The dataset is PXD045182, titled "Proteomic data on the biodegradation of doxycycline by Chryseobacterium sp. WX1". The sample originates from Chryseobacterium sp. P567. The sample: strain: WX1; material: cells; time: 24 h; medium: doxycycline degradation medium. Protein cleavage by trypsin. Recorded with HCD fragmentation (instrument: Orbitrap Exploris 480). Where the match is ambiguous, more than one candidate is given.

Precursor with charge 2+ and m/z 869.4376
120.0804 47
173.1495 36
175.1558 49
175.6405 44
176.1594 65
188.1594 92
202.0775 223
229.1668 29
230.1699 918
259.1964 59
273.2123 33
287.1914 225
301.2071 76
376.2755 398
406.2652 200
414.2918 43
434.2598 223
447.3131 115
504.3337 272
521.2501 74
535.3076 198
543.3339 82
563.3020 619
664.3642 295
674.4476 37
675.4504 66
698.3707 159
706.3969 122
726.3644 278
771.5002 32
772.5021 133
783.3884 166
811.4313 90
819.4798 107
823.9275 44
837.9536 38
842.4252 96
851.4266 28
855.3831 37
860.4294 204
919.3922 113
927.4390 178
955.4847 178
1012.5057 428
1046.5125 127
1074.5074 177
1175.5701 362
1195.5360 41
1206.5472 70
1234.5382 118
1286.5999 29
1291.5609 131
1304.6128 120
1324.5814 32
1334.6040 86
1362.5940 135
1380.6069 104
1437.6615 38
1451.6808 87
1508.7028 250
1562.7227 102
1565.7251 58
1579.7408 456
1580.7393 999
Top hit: [TMT6plex]-GFEYGSGFC[Carbamidomethyl]GAK[TMT6plex] - 99%
PTMs: a TMT 6/10/11-plex tag on the N-terminus, carbamidomethylation on C9 and a TMT 6/10/11-plex tag on K12 | Calculated mass: 1736.8598 Da | Cleavages seen: 10 of 11 | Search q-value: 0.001 | Measured neutral mass: 1736.861 Da
Ions assigned:
120.0804 47 immonium F
173.1495 36 ?
175.1558 49 ?
175.6405 44 ?
176.1594 65 ?
188.1594 92 ?
202.0775 223 ?
229.1668 29 ?
230.1699 918 tag ion
259.1964 59 a1
273.2123 33 ?
287.1914 225 b1
301.2071 76 ?
376.2755 398 y1
406.2652 200 a2
414.2918 43 ?
434.2598 223 b2
447.3131 115 y2
504.3337 272 y3
521.2501 74 ?
535.3076 198 a3
543.3339 82 ?
563.3020 619 b3
664.3642 295 y4
674.4476 37 ?
675.4504 66 ?
698.3707 159 a4
706.3969 122 ?
726.3644 278 b4
771.5002 32 ?
772.5021 133 ?
783.3884 166 b5
811.4313 90 y5
819.4798 107 ?
823.9275 44 ?
837.9536 38 ?
842.4252 96 ?
851.4266 28 y6-NH3
855.3831 37 ?
860.4294 204 precursor-H2O^2
919.3922 113 ?
927.4390 178 b7
955.4847 178 y7
1012.5057 428 y8
1046.5125 127 a8
1074.5074 177 b8
1175.5701 362 y9
1195.5360 41 ?
1206.5472 70 a9
1234.5382 118 b9
1286.5999 29 y10-H2O
1291.5609 131 b10
1304.6128 120 y10
1324.5814 32 ?
1334.6040 86 a11
1362.5940 135 b11
1380.6069 104 ?
1437.6615 38 ?
1451.6808 87 y11
1508.7028 250 ?
1562.7227 102 ?
1565.7251 58 ?
1579.7408 456 ?
1580.7393 999 ?